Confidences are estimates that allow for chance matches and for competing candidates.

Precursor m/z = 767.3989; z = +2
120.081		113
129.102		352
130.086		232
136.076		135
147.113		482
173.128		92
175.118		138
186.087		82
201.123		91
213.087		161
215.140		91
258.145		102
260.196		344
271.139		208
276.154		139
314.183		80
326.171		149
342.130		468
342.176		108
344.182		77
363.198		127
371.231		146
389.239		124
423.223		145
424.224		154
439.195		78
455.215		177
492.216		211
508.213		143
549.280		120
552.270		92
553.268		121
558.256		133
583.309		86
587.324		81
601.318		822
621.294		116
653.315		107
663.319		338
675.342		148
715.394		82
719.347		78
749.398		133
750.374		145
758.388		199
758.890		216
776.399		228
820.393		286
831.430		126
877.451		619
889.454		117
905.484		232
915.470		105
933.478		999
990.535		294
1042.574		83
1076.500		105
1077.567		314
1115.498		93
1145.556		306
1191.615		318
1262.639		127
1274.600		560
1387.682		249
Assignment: (cam)-RYDLNTLPDELK
Chance of being right: 0.45
Could also be: RYD(cam)LNTLPDELK, 0.20
Labelled peaks (top candidate): 129.102 (y1-H2O) | 130.086 (y1-NH3) | 136.076 (Y immonium) | 147.113 (y1) | 213.087 (internal-PD) | 215.140 (internal-TL) | 260.196 (y2) | 326.171 (internal-LPD) | 342.130 (internal-PDE) | 371.231 (y3-H2O) | 389.239 (y3) | 455.215 (internal-LPDE) | 492.216 (b3) | 583.309 (y5-H2O) | 601.318 (y5) | 719.347 (b5) | 758.388 (p-H2O++) | 758.890 (p-NH3++) | 820.393 (b6) | 905.484 (a7) | 915.470 (b7-H2O) | 933.478 (b7) | 1042.574 (y9) | 1145.556 (b9) | 1274.600 (b10) | 1387.682 (b11)

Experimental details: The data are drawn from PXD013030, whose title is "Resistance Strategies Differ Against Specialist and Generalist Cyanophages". Sample details: organism: Synechococcus; treatment: cyanophage infection. Enzymatic digestion was performed using trypsin. The spectra come from Q Exactive, and fragmentation was by HCD.